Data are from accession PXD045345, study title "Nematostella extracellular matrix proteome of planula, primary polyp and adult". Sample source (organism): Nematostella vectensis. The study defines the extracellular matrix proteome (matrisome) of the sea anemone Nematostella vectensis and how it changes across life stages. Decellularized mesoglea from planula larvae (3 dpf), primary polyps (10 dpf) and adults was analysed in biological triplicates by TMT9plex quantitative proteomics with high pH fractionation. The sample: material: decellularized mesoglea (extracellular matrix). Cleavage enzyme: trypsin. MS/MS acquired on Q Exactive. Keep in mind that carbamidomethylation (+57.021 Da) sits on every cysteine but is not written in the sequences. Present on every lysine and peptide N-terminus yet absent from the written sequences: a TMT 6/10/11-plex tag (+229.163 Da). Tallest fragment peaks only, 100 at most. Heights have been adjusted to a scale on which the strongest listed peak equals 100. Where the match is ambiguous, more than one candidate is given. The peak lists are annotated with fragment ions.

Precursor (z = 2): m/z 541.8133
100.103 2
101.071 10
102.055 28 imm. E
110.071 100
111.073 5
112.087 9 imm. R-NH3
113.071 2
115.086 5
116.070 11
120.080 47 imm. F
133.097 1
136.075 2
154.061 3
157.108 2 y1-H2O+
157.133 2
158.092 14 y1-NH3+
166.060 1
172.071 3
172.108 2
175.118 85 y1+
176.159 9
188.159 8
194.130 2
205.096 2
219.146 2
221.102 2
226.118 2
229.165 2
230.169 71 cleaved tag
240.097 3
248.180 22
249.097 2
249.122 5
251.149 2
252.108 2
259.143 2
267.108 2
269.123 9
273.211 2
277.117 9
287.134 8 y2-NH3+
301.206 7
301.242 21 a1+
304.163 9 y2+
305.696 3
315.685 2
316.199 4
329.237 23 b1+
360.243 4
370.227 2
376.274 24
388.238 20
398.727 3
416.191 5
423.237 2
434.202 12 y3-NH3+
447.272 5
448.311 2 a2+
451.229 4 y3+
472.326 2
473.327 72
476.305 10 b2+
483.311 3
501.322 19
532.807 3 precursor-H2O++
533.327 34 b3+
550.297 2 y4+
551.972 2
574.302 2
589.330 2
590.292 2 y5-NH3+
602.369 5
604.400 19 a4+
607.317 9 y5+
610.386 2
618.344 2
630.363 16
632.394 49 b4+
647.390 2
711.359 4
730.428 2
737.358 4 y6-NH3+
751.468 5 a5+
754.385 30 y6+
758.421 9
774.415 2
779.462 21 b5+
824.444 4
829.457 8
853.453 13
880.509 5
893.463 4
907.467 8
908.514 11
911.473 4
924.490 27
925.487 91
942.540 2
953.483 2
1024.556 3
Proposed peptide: VFGVFER, 99%
Theoretical neutral mass: 1081.6123 Da
Precursor error: -0.3 ppm
Explained intensity: 45%
Organism: Nematostella vectensis
Observed mass: 1081.612 Da
Order not fixed by the main ion series: none